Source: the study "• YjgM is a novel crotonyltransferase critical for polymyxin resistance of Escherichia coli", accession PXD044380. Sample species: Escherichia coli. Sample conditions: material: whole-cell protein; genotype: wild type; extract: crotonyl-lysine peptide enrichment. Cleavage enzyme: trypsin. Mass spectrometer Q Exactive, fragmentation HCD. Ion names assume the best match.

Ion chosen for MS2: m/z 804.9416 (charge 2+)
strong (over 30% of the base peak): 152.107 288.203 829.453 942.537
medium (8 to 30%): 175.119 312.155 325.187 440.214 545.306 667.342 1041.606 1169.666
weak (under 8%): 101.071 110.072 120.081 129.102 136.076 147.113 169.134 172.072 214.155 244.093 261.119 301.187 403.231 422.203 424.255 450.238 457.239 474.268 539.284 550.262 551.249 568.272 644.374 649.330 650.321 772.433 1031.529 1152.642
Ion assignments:
* 175.119 = y1 +R
* 288.203 = y2 +L
* 403.231 = y3 +D
* 474.268 = y4 +A
* 545.306 = y5 +A
* 644.374 = y6 +V
* 772.433 = y7 +Q
* 829.453 = y8 +G
* 942.537 = y9 +I
* 1041.606 = y10 +V
* 1169.666 = y11 +Q
* 244.093 = b3 +GAD
* 440.214 = b4 +K(+68.03)
* 568.272 = b5 +Q
* 667.342 = b6 +V
* 457.239 = y4-NH3
* 1152.642 = y11-NH3
* 422.203 = b4-H2O
* 550.262 = b5-H2O
* 551.249 = b5-NH3
* 649.330 = b6-H2O
* 650.321 = b6-NH3
* 101.071 = a2
* 312.155 = DK(+68.03) internal
* 325.187 = K(+68.03)Q internal
* 424.255 = K(+68.03)QV internal
* 539.284 = DK(+68.03)QV internal
Candidates, best first:
* GADK(+68.03)QVIGQVAADLR, 0.99
Precursor mass error: +3.4 ppm | Matched intensity: 68% | Bonds covered: 12 of 14 | Protein match: Large ribosomal subunit protein uL6 (rplF, P0AG57) | Protein positions: 135-149 | Organism: Escherichia coli | Measured neutral mass: 1607.869 Da | Order not shown by the fragments: G1-D3